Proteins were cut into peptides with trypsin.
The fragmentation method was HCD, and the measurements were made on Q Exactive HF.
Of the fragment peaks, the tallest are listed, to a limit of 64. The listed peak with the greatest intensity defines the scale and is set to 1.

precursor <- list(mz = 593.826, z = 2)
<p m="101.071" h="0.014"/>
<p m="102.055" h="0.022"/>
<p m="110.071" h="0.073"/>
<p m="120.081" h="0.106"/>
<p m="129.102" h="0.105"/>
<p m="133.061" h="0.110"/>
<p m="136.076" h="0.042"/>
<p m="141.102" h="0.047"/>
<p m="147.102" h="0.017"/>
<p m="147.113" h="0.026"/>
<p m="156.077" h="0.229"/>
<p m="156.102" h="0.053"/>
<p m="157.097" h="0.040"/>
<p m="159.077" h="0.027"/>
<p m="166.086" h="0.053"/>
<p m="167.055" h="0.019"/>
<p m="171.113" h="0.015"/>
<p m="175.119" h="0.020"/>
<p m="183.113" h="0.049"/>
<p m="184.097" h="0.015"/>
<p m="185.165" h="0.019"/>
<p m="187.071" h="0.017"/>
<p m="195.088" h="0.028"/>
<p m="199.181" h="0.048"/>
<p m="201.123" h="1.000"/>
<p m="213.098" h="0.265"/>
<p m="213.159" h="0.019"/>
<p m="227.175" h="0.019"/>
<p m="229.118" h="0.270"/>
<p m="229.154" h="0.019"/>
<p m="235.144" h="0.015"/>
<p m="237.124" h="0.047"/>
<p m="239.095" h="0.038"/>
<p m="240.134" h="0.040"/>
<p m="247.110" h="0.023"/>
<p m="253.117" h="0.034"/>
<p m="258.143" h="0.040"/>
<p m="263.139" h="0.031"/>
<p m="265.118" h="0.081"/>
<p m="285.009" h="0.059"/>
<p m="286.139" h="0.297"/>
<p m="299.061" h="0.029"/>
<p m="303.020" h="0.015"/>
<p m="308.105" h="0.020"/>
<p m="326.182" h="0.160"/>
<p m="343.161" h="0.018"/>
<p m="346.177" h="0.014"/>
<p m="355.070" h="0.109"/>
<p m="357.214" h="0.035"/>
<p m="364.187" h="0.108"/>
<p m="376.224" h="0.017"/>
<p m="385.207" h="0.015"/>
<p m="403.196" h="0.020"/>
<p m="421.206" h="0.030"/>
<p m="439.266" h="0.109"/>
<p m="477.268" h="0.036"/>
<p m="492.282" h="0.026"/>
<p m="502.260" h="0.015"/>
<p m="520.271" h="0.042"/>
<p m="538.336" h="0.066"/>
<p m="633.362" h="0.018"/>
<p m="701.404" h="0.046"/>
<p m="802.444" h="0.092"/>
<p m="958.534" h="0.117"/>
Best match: DIGVTYVILGH
Match probability: 99%
Also possible: n/a
Mods: none; Elemental formula: C55H87N13O16; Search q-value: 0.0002; Peptide ends: one end was not made by the enzyme
Fragment ions: imm(H) = 110.071; internal-GV-CO = 129.102; imm(Y) = 136.076; y1 = 156.077; internal-GV = 157.097; internal-IG = 171.113; internal-VI-CO = 185.165; y2-H2O = 195.088; internal-IL-CO = 199.181; a2 = 201.123; y2 = 213.098; internal-VI = 213.159; internal-IL = 227.175; b2 = 229.118; internal-YV-CO = 235.144; internal-TY-CO = 237.124; a3 = 258.143; internal-YV = 263.139; internal-TY = 265.118; b3 = 286.139; y3 = 326.182; internal-VTY-H2O = 346.177; a4 = 357.214; internal-VTY = 364.187; internal-YVI = 376.224; b4 = 385.207; internal-GVTY = 421.206; y4 = 439.266; internal-TYVI = 477.268; y5 = 538.336; y6 = 701.404; y7 = 802.444; y9 = 958.534